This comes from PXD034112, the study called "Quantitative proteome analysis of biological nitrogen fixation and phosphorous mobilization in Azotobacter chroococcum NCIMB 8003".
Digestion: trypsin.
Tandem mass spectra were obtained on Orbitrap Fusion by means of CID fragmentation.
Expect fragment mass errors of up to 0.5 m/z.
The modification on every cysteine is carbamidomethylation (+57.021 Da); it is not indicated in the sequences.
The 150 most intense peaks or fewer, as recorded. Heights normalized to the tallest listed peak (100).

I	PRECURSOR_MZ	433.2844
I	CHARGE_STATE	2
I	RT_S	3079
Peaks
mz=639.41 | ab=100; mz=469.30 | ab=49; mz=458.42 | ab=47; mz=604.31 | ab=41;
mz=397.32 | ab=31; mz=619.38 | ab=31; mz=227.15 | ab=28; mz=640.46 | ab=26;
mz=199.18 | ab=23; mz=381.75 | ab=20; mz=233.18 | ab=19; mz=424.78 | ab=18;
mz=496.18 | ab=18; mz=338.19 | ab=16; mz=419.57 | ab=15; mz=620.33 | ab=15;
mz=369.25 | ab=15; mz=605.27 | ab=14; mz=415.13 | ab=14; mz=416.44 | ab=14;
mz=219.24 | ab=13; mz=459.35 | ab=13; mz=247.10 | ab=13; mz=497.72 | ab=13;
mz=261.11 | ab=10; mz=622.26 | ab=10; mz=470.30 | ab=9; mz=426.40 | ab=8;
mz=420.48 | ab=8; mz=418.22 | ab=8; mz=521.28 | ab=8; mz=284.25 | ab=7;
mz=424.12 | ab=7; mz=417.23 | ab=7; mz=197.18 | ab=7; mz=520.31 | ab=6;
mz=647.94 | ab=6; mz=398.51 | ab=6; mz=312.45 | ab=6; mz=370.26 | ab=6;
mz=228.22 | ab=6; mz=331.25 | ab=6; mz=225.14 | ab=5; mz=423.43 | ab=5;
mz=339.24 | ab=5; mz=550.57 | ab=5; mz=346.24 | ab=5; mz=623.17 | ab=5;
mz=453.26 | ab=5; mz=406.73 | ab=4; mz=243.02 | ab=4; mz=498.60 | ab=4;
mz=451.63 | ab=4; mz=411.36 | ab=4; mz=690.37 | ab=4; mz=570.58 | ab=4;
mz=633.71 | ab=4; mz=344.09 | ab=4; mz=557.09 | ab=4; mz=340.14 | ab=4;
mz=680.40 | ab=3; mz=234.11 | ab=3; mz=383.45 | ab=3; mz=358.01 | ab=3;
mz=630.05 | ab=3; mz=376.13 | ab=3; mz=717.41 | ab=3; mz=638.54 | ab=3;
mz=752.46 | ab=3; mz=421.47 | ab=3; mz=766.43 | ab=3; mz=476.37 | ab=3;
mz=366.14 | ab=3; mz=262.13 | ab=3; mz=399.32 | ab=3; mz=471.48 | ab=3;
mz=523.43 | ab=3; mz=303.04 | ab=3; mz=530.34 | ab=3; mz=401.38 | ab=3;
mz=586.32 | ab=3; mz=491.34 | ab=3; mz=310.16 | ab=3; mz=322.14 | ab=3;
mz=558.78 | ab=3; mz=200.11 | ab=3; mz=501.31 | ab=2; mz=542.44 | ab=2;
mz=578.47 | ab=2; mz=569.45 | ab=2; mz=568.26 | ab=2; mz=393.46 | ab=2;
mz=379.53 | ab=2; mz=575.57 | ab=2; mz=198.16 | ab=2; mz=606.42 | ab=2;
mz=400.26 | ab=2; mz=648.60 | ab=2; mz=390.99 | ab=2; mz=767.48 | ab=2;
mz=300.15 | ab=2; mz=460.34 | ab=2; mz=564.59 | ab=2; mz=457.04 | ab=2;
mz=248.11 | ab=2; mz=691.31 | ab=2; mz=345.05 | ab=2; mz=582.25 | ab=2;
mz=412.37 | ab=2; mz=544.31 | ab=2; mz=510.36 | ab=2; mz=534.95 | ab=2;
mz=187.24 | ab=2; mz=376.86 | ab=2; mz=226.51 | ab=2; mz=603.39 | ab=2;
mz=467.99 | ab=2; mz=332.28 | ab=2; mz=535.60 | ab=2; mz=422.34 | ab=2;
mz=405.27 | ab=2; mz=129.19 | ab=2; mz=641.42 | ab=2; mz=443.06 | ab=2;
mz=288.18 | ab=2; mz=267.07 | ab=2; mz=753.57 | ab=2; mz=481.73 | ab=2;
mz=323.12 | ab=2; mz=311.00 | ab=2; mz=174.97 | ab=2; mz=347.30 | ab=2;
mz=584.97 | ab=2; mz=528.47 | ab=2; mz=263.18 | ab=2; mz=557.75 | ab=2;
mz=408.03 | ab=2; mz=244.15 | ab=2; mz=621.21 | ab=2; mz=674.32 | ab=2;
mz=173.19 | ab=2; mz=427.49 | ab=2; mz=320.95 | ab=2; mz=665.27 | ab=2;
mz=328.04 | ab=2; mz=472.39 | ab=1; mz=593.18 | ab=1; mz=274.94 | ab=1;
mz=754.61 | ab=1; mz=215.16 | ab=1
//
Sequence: LLGLPQPK, 95%
Share of listed intensity explained: 35% | Cleavages seen: 4 of 7 | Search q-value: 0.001 | Neutral mass: 864.554 Da | Residues the ladder does not order: P5-K8
Fragment ions:
199.18 → a2+
227.15 → b2+
284.25 → b3+
397.32 → b4+
398.51 → b4+ isotope
469.30 → y4+
470.30 → y4+ isotope
476.37 → b5-H2O+
604.31 → b6-H2O+
605.27 → b6-H2O+ isotope
622.26 → b6+ or y6-NH3+
639.41 → y6+
640.46 → y6+ isotope
752.46 → y7+
753.57 → y7+ isotope